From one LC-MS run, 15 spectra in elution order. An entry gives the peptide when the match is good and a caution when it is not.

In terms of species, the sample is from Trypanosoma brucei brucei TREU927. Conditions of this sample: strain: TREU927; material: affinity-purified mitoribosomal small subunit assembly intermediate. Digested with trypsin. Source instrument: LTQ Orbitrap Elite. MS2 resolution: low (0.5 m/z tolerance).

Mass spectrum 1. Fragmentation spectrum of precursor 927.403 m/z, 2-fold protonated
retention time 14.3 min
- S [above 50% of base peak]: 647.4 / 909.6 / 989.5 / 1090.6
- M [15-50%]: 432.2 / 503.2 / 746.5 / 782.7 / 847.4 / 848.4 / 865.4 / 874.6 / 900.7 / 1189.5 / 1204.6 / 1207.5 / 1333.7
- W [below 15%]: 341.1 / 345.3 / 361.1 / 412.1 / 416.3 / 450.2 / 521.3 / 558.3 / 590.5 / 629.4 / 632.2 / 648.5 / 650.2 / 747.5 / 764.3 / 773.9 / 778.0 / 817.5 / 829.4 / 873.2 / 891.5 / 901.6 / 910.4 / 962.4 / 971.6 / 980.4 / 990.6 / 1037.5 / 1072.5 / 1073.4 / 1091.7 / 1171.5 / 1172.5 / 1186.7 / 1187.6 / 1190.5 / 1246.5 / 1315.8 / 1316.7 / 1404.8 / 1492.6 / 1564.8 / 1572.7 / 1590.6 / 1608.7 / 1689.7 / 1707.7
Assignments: y(3)+ = 345.3 | y(4)+ = 416.3 | y(6)+ = 590.5 | y(7)+ = 647.4 | y(8)+ = 746.5 | y(9)+ = 817.5 | y(10)+ = 874.6 | y(11)+ = 989.5 | y(12)+ = 1090.6 | y(13)+ = 1204.6 | y(14)+ = 1333.7 | y(15)+ = 1404.8 | y(16)+ = 1564.8 | b(3)+ = 450.2 | b(4)+ = 521.3 | b(5)+ = 650.2 | b(6)+ = 764.3 | b(7)+ = 865.4 | b(8)+ = 980.4 | b(9)+ = 1037.5 | b(11)+ = 1207.5 | b(16)+ = 1608.7 | y(7)-H2O+ = 629.4 | y(11)-H2O+ = 971.6 | y(12)-H2O+ = 1072.5 | y(13)-H2O+ = 1186.7 | y(14)-H2O+ = 1315.8 | y(16)-H2O++ = 773.9 | b(3)-H2O+ = 432.2 | b(4)-H2O+ = 503.2 | b(5)-H2O+ = 632.2 | b(7)-H2O+ = 847.4 | b(8)-H2O+ = 962.4 | b(11)-H2O+ = 1189.5 | b(12)-H2O+ = 1246.5 | b(15)-NH3+ = 1492.6 | b(16)-H2O+ = 1590.6 | b(17)-H2O+ = 1689.7 | y(7)+ isotope = 648.5 | y(8)+ isotope = 747.5 | y(11)+ isotope = 990.6 | y(12)+ isotope = 1091.7
Interpretation: EC[+57.0215]C[+57.0215]AENTN[+0.9840]GAVGSSAVVK
Conf.: 99%
Runners-up: none close

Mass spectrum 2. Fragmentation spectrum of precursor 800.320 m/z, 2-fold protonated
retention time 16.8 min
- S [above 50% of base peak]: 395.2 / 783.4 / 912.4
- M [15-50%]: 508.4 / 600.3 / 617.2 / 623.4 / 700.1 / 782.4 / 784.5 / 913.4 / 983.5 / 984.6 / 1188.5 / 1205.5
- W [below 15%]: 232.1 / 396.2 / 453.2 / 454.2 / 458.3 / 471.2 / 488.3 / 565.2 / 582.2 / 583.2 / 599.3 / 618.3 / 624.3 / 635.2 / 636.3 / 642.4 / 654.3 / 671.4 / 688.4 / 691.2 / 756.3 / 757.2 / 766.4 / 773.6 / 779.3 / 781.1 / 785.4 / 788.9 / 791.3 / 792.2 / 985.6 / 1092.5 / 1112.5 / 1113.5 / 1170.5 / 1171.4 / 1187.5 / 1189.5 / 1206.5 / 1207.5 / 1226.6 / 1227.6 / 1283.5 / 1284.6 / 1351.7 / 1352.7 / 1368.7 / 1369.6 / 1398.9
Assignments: y(2)+ = 232.1 | y(3)+ = 395.2 | y(4)+ = 508.4 | y(5)+ = 623.4 | y(6)+ = 783.4 | y(7)+ = 912.4 | y(8)+ = 983.5 | y(9)+ = 1112.5 | y(10)+ = 1226.6 | y(11)+ = 1283.5 | y(11)++ = 642.4 | y(12)++ = 700.1 | b(5)+ = 488.3 | b(6)+ = 617.2 | b(7)+ = 688.4 | b(10)+ = 1092.5 | b(11)+ = 1205.5 | b(12)+ = 1368.7 | y(6)-NH3+ = 766.4 | b(5)-NH3+ = 471.2 | b(6)-H2O+ = 599.3 | b(6)-NH3+ = 600.3 | b(7)-NH3+ = 671.4 | b(11)-H2O+ = 1187.5 | b(11)-NH3+ = 1188.5 | b(12)-NH3+ = 1351.7 | precursor-H2O++ = 791.3 | y(3)+ isotope = 396.2 | b(6)+ isotope = 618.3 | y(6)+ isotope = 784.5 | y(7)+ isotope = 913.4 | y(8)+ isotope = 984.6 | b(11)-NH3+ isotope = 1189.5 | b(11)+ isotope = 1206.5 | y(10)+ isotope = 1227.6 | y(11)+ isotope = 1284.6 | b(12)-NH3+ isotope = 1352.7 | b(12)+ isotope = 1369.6
Interpretation: SNN[+0.9840]GNEAEC[+57.0215]DIYGR
Conf.: 85%
Runners-up: SN[+0.9840]NGNEAEC[+57.0215]DIYGR 5%
The doubt is over which residue is modified.

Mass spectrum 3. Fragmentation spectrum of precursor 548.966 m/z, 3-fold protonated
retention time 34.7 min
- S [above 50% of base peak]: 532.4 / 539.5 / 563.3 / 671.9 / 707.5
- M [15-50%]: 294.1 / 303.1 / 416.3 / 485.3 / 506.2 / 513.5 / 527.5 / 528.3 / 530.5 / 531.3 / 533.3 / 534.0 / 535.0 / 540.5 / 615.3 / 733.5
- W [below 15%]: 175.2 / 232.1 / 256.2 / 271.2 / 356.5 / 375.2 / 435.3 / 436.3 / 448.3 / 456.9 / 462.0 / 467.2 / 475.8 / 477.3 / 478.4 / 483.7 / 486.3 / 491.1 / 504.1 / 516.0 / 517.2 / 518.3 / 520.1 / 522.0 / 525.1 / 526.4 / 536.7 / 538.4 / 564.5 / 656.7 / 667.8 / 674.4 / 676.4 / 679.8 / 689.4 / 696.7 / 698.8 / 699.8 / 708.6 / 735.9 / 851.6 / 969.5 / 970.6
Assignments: y(1)+ = 175.2 | y(2)+ = 232.1 | y(3)+ = 303.1 | y(4)+ = 416.3 | y(5)+ = 563.3 | y(6)+ = 676.4 | y(7)+ = 733.5 | y(9)++ = 467.2 | b(8)++ = 456.9 | b(9)+ = 969.5 | b(9)++ = 485.3 | b(11)++ = 615.3 | b(12)++ = 671.9 | b(13)++ = 707.5 | b(14)++ or y(14)-H2O++ = 735.9 | y(5)+ isotope = 564.5 | b(9)+ isotope = 970.6
Interpretation: RLNQAEAEGIFLAGR
Conf.: 99%
Runners-up: none close

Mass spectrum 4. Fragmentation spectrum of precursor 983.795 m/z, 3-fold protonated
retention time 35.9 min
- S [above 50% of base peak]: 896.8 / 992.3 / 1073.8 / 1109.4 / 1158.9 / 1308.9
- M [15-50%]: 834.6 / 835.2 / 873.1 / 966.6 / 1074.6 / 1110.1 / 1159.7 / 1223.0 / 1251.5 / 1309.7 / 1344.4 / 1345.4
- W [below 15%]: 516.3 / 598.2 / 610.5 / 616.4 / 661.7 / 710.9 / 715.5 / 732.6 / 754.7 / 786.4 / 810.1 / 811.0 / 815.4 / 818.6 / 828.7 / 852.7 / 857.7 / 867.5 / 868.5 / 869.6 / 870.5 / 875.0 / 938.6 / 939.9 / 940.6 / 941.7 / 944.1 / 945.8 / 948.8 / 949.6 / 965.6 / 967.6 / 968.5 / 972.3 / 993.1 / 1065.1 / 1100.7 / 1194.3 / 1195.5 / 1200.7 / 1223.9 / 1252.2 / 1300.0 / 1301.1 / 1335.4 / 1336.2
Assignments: y(5)+ = 610.5 | y(8)++ = 516.3 | y(11)++ = 710.9 | y(12)++ = 754.7 | y(13)++ = 818.6 | y(14)++ = 875.0 | y(16)++ = 992.3 | y(17)++ = 1073.8 | y(18)++ = 1109.4 | y(19)++ = 1158.9 | y(20)++ = 1194.3 | y(21)++ = 1223.0 | y(22)++ = 1251.5 | y(22)+++ = 834.6 | y(23)++ = 1308.9 | y(23)+++ = 873.1 | y(24)++ = 1344.4 | y(24)+++ = 896.8 | y(25)+++ = 945.8 | b(10)+ = 966.6 | b(12)+ = 1200.7 | b(10)+ isotope = 967.6
Interpretation: NFAN[+0.9840]GGAVAYPHIQSPYEYEEAAHRR picked at isotope +1
Conf.: 85%
Runners-up: something unlisted 15%

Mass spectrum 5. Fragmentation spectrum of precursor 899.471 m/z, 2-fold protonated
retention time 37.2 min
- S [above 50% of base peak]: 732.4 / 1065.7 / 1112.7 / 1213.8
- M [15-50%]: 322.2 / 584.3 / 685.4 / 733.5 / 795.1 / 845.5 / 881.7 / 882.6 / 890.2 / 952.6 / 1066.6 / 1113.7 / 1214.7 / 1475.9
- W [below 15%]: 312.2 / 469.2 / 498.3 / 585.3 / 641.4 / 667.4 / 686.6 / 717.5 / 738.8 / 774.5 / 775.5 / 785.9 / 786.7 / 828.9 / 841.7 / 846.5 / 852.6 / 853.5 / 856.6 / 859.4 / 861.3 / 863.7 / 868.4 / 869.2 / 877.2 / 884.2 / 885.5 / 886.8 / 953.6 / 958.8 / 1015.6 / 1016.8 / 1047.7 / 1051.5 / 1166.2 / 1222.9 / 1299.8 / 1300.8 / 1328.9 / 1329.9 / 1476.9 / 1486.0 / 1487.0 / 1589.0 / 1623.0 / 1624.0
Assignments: y(2)+ = 312.2 | y(3)+ = 498.3 | y(5)+ = 732.4 | y(6)+ = 845.5 | y(8)+ = 1015.6 | y(9)+ = 1112.7 | y(10)+ = 1213.8 | y(11)+ = 1328.9 | y(12)+ = 1475.9 | y(13)+ = 1589.0 | y(13)++ = 795.1 | y(14)++ = 863.7 | b(3)+ = 322.2 | b(4)+ = 469.2 | b(5)+ = 584.3 | b(6)+ = 685.4 | b(9)+ = 952.6 | b(10)+ = 1065.7 | b(12)+ = 1299.8 | b(13)+ = 1486.0 | b(14)+ = 1623.0 | b(6)-H2O+ = 667.4 | b(10)-H2O+ = 1047.7 | precursor-H2O++ = 890.2 | b(5)+ isotope = 585.3 | b(6)+ isotope = 686.6 | y(5)+ isotope = 733.5 | y(6)+ isotope = 846.5 | b(9)+ isotope = 953.6 | y(8)+ isotope = 1016.8 | b(10)+ isotope = 1066.6 | y(9)+ isotope = 1113.7 | y(10)+ isotope = 1214.7 | b(12)+ isotope = 1300.8 | y(11)+ isotope = 1329.9 | y(12)+ isotope = 1476.9 | b(13)+ isotope = 1487.0 | b(14)+ isotope = 1624.0
Interpretation: AHLFDTPGLLPHWHR picked at isotope +1
Conf.: 99%
Runners-up: none close

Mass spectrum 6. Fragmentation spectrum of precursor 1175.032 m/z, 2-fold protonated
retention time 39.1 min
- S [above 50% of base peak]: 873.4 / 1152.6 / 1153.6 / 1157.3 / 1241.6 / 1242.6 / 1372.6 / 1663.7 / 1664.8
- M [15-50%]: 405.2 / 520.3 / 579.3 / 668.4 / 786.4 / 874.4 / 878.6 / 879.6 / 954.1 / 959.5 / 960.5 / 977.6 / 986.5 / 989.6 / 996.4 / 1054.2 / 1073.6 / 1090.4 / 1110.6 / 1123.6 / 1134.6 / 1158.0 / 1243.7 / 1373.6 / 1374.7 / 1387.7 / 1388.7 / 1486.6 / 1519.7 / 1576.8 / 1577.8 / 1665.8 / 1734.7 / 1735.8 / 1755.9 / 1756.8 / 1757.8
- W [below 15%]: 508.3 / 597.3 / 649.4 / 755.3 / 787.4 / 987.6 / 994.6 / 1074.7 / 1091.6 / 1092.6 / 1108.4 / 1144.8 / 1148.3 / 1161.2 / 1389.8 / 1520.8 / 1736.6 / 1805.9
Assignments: y(8)+ = 986.5 | y(9)+ = 1123.6 | y(11)+ = 1387.7 | y(12)+ = 1486.6 | y(15)+ = 1755.9 | y(15)++ = 878.6 | y(17)++ = 994.6 | y(5)-NH3+ = 579.3 | b(16)-H2O+ = 1734.7 | y(8)+ isotope = 987.6 | y(11)+ isotope = 1388.7 | b(16)-H2O+ isotope = 1735.8 | y(15)+ isotope = 1756.8
Interpretation: SSADTMPTAVTYHQMMNTYAK picked at isotope +1
Conf.: 70%
Runners-up: something unlisted 30%

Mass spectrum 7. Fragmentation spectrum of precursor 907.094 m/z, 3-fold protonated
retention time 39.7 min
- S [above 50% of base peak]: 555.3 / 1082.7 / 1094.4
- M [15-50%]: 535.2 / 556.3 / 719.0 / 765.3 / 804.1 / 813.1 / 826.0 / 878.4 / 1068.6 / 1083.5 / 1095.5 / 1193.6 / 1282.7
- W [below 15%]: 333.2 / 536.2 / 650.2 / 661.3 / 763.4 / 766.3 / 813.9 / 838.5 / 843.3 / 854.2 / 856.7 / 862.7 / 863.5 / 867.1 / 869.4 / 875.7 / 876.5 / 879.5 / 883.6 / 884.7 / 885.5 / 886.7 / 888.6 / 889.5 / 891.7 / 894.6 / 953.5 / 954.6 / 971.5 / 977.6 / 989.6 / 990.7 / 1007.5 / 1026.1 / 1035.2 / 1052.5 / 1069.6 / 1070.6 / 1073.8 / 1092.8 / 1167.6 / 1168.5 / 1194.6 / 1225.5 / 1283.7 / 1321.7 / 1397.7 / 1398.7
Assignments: y(3)+ = 333.2 | y(5)+ = 535.2 | y(6)+ = 650.2 | y(7)+ = 765.3 | y(8)+ = 878.4 | y(9)+ = 1007.5 | y(10)+ = 1094.4 | y(12)+ = 1321.7 | y(12)++ = 661.3 | y(13)++ = 719.0 | y(15)++ = 826.0 | y(16)++ = 883.6 | y(20)++ = 1082.7 | y(23)++ = 1225.5 | b(5)+ = 555.3 | b(8)+ = 838.5 | b(9)+ = 953.5 | b(10)+ = 1068.6 | b(11)+ = 1167.6 | b(12)+ = 1282.7 | b(13)+ = 1397.7 | b(14)++ = 763.4 | b(15)++ = 813.1 | b(16)++ = 856.7 | b(18)++ = 977.6 | b(19)++ = 1035.2 | b(20)++ = 1092.8 | b(15)-H2O++ = 804.1 | y(11)+ or b(22)++ = 1193.6 | y(5)+ isotope = 536.2 | b(5)+ isotope = 556.3 | y(7)+ isotope = 766.3 | y(8)+ isotope = 879.5 | b(9)+ isotope = 954.6 | b(10)+ isotope = 1069.6 | y(10)+ isotope = 1095.5 | b(12)+ isotope = 1283.7 | b(13)+ isotope = 1398.7
Interpretation: LRLGDPSVDDVDDKVSEIDDSDASR picked at isotope +1
Conf.: 99%
Runners-up: none close

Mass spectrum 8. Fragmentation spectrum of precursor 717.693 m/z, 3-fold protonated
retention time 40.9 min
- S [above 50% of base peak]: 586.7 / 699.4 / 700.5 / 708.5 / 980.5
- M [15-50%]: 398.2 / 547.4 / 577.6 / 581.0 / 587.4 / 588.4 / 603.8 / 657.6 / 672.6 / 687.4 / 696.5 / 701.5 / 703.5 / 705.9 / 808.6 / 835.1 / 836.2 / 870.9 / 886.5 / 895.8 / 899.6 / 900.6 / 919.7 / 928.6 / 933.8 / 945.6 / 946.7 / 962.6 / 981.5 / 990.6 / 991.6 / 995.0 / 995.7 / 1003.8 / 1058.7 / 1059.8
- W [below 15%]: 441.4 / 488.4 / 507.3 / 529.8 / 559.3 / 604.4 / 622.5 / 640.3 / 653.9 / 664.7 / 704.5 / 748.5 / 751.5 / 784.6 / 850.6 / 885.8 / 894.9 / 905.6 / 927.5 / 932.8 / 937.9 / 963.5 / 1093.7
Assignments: y(7)+ = 751.5 | y(8)+ = 808.6 | y(10)+ = 980.5 | y(11)+ = 1093.7 | y(11)++ = 547.4 | y(12)++ = 603.8 | y(18)++ = 933.8 | b(9)+ = 945.6 | b(10)+ = 1058.7 | b(11)++ = 586.7 | b(13)++ = 672.6 | b(19)++ = 937.9 | b(9)-H2O+ = 927.5 | b(9)-NH3+ or b(19)-H2O++ = 928.6 | b(9)+ isotope = 946.7 | y(10)+ isotope = 981.5 | b(10)+ isotope = 1059.8
Interpretation: ATITKDDTVLLN[+0.9840]GGGDVAMMK
Conf.: 85%
Runners-up: something unlisted 15%

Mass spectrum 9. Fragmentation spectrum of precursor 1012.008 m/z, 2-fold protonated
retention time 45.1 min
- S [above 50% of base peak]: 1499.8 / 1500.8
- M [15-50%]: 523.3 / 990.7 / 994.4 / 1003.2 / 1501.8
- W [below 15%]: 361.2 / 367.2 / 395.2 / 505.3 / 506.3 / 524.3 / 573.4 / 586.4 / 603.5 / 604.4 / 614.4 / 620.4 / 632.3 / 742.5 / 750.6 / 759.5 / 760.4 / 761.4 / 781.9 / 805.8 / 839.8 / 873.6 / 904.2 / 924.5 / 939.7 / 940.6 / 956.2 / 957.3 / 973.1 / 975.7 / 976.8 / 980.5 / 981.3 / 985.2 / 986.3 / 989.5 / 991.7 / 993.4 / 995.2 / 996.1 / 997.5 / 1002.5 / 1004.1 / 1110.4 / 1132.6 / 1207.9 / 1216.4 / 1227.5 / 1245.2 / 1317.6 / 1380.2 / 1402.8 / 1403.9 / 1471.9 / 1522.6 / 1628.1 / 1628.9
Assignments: y(4)+ = 586.4 | y(12)+ = 1402.8 | y(13)+ = 1499.8 | y(13)++ = 750.6 | y(16)++ = 939.7 | b(4)+ = 395.2 | b(5)+ = 523.3 | b(6)+ = 620.4 | b(5)-H2O+ = 505.3 | b(15)-H2O++ = 760.4 | a(4)+ = 367.2 | a(9)+ = 873.6 | precursor-H2O++ = 1002.5 | b(5)+ isotope = 524.3 | y(12)+ isotope = 1403.9 | y(13)+ isotope = 1500.8
Interpretation: SGHLQPPPSSSFTLTFYR picked at isotope +1
Conf.: 85%
Runners-up: something unlisted 15%

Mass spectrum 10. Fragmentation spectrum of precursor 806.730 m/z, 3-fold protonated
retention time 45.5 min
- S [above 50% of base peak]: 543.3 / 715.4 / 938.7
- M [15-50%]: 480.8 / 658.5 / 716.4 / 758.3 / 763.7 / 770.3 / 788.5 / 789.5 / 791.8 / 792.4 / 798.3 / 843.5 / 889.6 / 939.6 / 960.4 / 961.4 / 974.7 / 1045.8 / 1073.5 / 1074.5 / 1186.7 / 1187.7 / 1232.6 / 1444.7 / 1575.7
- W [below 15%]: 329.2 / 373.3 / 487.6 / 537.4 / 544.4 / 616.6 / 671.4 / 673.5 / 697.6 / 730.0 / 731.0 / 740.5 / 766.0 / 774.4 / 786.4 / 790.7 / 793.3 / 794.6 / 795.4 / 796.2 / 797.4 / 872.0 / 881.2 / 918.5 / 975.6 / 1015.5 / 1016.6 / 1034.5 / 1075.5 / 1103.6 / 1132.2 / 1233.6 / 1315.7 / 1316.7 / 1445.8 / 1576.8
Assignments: y(3)+ = 373.3 | y(5)+ = 543.3 | y(7)+ = 715.4 | y(8)+ = 843.5 | y(9)+ = 974.7 | y(10)+ = 1103.6 | y(11)+ = 1232.6 | y(12)++ = 673.5 | y(13)++ = 730.0 | y(19)++ = 1045.8 | b(3)+ = 329.2 | b(6)+ = 671.4 | b(7)+ = 758.3 | b(8)+ = 889.6 | b(9)+ = 960.4 | b(9)++ = 480.8 | b(10)+ = 1073.5 | b(10)++ = 537.4 | b(11)+ = 1186.7 | b(12)+ = 1315.7 | b(13)+ = 1444.7 | b(14)+ = 1575.7 | b(14)++ = 788.5 | b(16)++ = 881.2 | b(17)++ = 938.7 | b(16)-H2O++ = 872.0 | y(6)+ or b(12)++ = 658.5 | y(19)+++ or y(7)-H2O+ = 697.6 | y(5)+ isotope = 544.4 | y(7)+ isotope = 716.4 | b(9)+ isotope = 961.4 | y(9)+ isotope = 975.6 | b(10)+ isotope = 1074.5 | b(11)+ isotope = 1187.7 | y(11)+ isotope = 1233.6 | b(12)+ isotope = 1316.7 | b(13)+ isotope = 1445.8 | b(14)+ isotope = 1576.8
Interpretation: RGDVNESMALIEEMKGN[+0.9840]GITPR
Conf.: 95%
Runners-up: none close

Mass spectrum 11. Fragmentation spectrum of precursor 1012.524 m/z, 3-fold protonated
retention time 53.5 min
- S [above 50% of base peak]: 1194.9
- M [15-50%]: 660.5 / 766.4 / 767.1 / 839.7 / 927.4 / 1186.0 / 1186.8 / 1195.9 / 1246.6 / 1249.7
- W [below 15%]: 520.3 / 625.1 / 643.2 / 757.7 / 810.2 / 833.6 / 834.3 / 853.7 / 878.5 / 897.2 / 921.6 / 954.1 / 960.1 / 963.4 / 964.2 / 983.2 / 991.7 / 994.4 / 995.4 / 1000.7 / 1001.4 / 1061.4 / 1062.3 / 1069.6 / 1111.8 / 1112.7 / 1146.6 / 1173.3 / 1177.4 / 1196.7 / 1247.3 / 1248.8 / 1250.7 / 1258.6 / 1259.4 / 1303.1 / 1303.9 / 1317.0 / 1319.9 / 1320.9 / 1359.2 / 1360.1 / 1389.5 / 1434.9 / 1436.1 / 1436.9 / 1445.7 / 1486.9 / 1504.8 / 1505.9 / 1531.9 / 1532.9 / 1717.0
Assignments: y(7)+ = 839.7 | y(10)+ = 1111.8 | y(11)+ = 1248.8 | y(11)++ = 625.1 | y(12)+ = 1319.9 | y(12)++ = 660.5 | y(13)+ = 1434.9 | y(14)+ = 1531.9 | y(15)++ = 810.2 | y(16)++ = 853.7 | y(17)++ = 897.2 | y(21)++ = 1061.4 | y(23)++ = 1146.6 | y(24)++ = 1194.9 | y(28)+++ = 960.1 | b(5)+ = 520.3 | b(16)+ = 1504.8 | b(18)+ = 1717.0 | b(20)++ = 963.4 | b(21)++ = 991.7 | b(26)++ = 1303.1 | b(29)++ = 1445.7 | y(24)-H2O++ = 1186.0 | b(16)-H2O+ = 1486.9 | b(16)+ isotope = 1505.9 | y(14)+ isotope = 1532.9
Interpretation: ASVFDKPGLVGTASSSPN[+0.9840]AHGSQFFILTAK
Conf.: 65%
Runners-up: ASVFDKPGLVGTASSSPNAHGSQ[+0.9840]FFILTAK 25%
The doubt is over which residue is modified.

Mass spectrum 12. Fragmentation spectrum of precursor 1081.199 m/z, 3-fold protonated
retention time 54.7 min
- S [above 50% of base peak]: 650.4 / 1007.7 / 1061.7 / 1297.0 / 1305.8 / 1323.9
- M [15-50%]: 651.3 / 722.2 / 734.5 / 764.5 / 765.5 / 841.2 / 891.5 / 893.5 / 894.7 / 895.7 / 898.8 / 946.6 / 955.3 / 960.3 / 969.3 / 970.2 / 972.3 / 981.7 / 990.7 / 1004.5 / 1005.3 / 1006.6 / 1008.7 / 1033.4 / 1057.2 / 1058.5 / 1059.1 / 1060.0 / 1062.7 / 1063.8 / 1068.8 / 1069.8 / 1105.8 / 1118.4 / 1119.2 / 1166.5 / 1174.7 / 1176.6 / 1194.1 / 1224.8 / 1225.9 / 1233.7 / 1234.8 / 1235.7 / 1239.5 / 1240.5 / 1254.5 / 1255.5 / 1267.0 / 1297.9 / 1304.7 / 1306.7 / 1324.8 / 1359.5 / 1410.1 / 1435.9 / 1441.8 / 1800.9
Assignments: y(6)+ = 650.4 | y(7)+ = 764.5 | y(8)+ = 893.5 | y(9)+ = 1006.6 | y(10)+ = 1105.8 | y(11)+ = 1176.6 | y(12)+ = 1233.7 | y(13)+ = 1304.7 | y(14)+ = 1441.8 | y(24)++ = 1254.5 | b(6)+ = 734.5 | b(8)+ = 946.6 | b(9)+ = 1061.7 | b(12)+ = 1435.9 | b(17)++ = 969.3 | b(18)++ = 1004.5 | b(19)++ = 1033.4 | b(20)++ = 1068.8 | b(21)++ = 1118.4 | b(22)++ = 1174.7 | b(23)++ = 1239.5 | b(16)-H2O++ = 891.5 | y(19)++ or b(17)-H2O++ = 960.3 | y(6)+ isotope = 651.3 | b(9)+ isotope = 1062.7
Interpretation: RLVSYDVLDC[+57.0215]TLGSGYHAGAVLENGGPYTR picked at isotope +1
Conf.: 95%
Runners-up: none close

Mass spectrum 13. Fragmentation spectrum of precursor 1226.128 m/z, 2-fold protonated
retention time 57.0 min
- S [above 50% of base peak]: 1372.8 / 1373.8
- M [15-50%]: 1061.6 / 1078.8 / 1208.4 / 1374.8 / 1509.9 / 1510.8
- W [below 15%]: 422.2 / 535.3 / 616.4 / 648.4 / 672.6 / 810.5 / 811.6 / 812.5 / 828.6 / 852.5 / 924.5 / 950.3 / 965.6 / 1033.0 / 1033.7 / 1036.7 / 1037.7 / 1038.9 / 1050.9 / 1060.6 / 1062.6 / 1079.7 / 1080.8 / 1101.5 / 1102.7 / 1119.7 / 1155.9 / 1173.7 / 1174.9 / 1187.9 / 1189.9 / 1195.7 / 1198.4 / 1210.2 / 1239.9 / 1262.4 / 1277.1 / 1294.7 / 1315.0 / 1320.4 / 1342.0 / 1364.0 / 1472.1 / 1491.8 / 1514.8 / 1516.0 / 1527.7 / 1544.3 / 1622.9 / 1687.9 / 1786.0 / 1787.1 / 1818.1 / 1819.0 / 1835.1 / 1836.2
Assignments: y(5)+ = 616.4 | y(10)+ = 1119.7 | y(13)+ = 1372.8 | y(14)+ = 1509.9 | y(15)+ = 1622.9 | y(16)+ = 1786.0 | y(17)++ = 950.3 | b(6)+ = 828.6 | b(8)+ = 1078.8 | b(16)+ = 1835.1 | y(14)-H2O+ = 1491.8 | b(3)-NH3+ = 422.2 | b(4)-NH3+ = 535.3 | b(5)-NH3+ = 648.4 | b(6)-H2O+ = 810.5 | b(6)-NH3+ = 811.6 | b(8)-H2O+ = 1060.6 | b(8)-NH3+ = 1061.6 | b(16)-NH3+ = 1818.1 | b(6)-NH3+ isotope = 812.5 | b(8)-NH3+ isotope = 1062.6 | b(8)+ isotope = 1079.7 | y(13)+ isotope = 1373.8 | y(14)+ isotope = 1510.8 | y(16)+ isotope = 1787.1 | b(16)-NH3+ isotope = 1819.0 | b(16)+ isotope = 1836.2
Interpretation: QYFLIYLHPGVSITSDQTDPR picked at isotope +1
Conf.: 90%
Runners-up: none close

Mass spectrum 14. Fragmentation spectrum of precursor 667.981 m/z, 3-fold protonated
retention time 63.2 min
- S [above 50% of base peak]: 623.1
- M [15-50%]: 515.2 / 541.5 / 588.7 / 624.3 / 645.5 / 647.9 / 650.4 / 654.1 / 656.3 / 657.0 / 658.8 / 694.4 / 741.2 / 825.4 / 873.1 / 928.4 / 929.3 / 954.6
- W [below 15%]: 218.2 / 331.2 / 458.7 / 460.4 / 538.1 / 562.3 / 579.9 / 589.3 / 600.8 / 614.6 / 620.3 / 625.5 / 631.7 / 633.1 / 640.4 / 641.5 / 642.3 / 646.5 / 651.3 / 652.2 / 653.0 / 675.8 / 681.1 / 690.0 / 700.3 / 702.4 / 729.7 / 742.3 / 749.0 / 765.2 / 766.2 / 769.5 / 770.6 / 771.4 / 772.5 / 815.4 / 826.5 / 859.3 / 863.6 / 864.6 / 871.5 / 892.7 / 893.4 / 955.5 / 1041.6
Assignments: y(2)+ = 218.2 | y(3)+ = 331.2 | y(4)+ = 460.4 | y(5)+ = 623.1 | y(6)+ = 694.4 | y(7)+ = 825.4 | y(8)+ = 954.6 | y(11)++ = 650.4 | b(5)+ = 589.3 | b(6)+ = 702.4 | b(10)++ = 588.7 | b(12)++ = 690.0 | b(15)++ = 892.7 | b(16)++ = 928.4 | b(7)-H2O+ = 815.4 | b(10)-H2O++ = 579.9 | b(11)-H2O++ = 645.5 | y(7)+ isotope = 826.5 | y(8)+ isotope = 955.5
Interpretation: GHYC[+57.0215]ALMTLEMAYEIAK picked at isotope +1
Conf.: 99%
Runners-up: none close

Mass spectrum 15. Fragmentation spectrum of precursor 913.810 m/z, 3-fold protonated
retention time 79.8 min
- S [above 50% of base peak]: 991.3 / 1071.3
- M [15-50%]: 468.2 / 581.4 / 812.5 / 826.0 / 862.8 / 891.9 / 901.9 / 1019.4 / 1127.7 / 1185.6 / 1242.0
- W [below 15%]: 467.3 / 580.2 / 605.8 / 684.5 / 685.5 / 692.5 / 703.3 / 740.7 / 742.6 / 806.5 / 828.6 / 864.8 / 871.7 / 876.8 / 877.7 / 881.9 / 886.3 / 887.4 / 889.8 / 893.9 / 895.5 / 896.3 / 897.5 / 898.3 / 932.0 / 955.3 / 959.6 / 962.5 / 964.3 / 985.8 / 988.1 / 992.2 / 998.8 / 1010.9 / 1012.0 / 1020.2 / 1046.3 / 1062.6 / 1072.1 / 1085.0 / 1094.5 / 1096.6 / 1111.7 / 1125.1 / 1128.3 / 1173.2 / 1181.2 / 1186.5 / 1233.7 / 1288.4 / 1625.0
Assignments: y(6)+ = 684.5 | y(8)+ = 812.5 | y(9)+ = 959.6 | y(10)+ = 1096.6 | y(15)++ = 862.8 | y(17)++ = 962.5 | y(18)++ = 991.3 | y(19)++ = 1071.3 | y(20)++ = 1127.7 | y(21)++ = 1185.6 | y(22)++ = 1242.0 | b(10)+ = 1128.3 | b(4)-NH3+ = 468.2 | b(5)-H2O+ = 580.2 | b(15)-NH3++ or b(15)-H2O++ = 881.9 | b(16)-H2O++ or b(16)-NH3++ = 955.3 | b(18)-H2O++ or b(18)-NH3++ = 1019.4 | y(6)+ isotope = 685.5
Interpretation: QQIDLC[+57.0215]GSLLQC[+57.0215]LIHFGAPQNVVK picked at isotope +1
Conf.: 98%
Runners-up: none close